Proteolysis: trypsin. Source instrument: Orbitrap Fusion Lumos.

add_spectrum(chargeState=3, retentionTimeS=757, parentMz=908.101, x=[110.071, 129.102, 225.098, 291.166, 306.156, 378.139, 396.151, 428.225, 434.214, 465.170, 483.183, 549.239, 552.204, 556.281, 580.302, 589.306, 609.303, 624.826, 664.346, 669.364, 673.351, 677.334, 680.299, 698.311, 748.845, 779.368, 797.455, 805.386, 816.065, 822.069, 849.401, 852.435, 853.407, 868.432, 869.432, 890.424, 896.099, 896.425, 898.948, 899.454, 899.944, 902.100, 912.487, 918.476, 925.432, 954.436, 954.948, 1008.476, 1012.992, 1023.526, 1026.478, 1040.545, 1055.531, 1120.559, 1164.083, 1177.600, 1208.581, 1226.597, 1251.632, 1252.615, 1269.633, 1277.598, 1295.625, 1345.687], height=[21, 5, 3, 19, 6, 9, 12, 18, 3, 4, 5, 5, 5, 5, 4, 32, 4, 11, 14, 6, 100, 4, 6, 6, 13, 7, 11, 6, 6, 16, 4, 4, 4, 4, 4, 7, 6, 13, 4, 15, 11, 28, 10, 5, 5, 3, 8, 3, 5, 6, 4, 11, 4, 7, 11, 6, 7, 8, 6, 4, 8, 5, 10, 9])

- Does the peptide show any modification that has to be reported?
  Yes, report trioxidation on C12.

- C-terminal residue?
  That is lysine (K).

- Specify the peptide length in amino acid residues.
  Length: 24 residues.

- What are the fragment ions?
  291.166 (y3) | 428.225 (y4) | 556.281 (y5) | 669.364 (y6) | 797.455 (y7) | 912.487 (y8) | 1040.545 (y9) | 1177.600 (y10) | 589.306 (y10 2+) | 624.826 (y11 2+) | 1345.687 (y12) | 673.351 (y12 2+) | 748.845 (y13 2+) | 805.386 (y14 2+) | 1012.992 (y18 2+) | 1120.559 (y20 2+) | 1164.083 (y21 2+) | 822.069 (y22 3+) | 396.151 (b3) | 483.183 (b4) | 698.311 (b6) | 925.432 (b8) | 1026.478 (b9) | 1226.597 (b11) | 129.102 (y1-H2O) | 1023.526 (y9-NH3) | 580.302 (y10-H2O 2+) | 664.346 (y12-H2O 2+) | 890.424 (y16-H2O 2+) | 954.948 (y17-NH3 2+) | 378.139 (b3-H2O) | 465.170 (b4-H2O) | 552.204 (b5-H2O) | 680.299 (b6-H2O) | 779.368 (b7-H2O) | 1008.476 (b9-H2O) | 1208.581 (b11-H2O) | 902.100 (prec-H2O 3+) | 225.098 (int. HS) | 306.156 (int. PAH) | 434.214 (int. PAHQ) | 549.239 (int. PAHQD) | 677.334 (int. PAHQDK) | 110.071 (imm H)

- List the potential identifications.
  EEHSSKVQTSLC[Trioxidation]PAHQDKLQHGSK
Confidence: 0.90